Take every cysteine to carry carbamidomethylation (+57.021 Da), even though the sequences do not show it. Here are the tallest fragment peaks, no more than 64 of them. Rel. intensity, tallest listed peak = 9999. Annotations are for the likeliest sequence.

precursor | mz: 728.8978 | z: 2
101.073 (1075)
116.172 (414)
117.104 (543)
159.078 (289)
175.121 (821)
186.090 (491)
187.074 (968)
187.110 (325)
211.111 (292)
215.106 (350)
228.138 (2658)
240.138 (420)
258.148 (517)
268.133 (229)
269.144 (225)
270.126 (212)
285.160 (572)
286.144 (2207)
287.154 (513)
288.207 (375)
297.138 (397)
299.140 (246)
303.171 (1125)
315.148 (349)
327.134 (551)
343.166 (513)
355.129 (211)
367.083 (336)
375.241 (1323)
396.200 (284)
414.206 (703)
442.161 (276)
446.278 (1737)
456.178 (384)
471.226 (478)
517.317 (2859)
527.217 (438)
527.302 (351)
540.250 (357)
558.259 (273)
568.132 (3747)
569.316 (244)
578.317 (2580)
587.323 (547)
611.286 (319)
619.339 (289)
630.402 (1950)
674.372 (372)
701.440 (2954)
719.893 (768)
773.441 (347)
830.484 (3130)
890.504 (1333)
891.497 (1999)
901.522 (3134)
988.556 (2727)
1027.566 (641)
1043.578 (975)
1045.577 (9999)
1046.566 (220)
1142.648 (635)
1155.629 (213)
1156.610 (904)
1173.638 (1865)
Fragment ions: 101.073 (a1); 1043.578 (y11); 175.121 (y1); 719.893 (prec-H2O++); 1142.648 (y12); 287.154 (a2); 297.138 (b2-H2O); 674.372 (y6); 527.302 (y5); 315.148 (b2); 773.441 (y7)
Plausible peptides: {"QWVGGGVVFGPTPR": "moderate"}

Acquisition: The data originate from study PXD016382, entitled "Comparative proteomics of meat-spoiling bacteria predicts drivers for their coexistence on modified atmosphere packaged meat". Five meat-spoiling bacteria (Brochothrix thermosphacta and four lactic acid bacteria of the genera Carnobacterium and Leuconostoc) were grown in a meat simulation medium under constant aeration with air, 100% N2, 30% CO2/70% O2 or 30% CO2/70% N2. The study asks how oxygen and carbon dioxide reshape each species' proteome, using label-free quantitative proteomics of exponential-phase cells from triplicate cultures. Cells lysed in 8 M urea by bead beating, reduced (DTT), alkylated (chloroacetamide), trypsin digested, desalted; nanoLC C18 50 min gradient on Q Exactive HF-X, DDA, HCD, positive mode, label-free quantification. Sample conditions: material: bacterial cells; medium: meat simulation medium; time: exponential growth phase. Digestion was done with trypsin. Instrument: Q Exactive HF-X (fragmentation by HCD).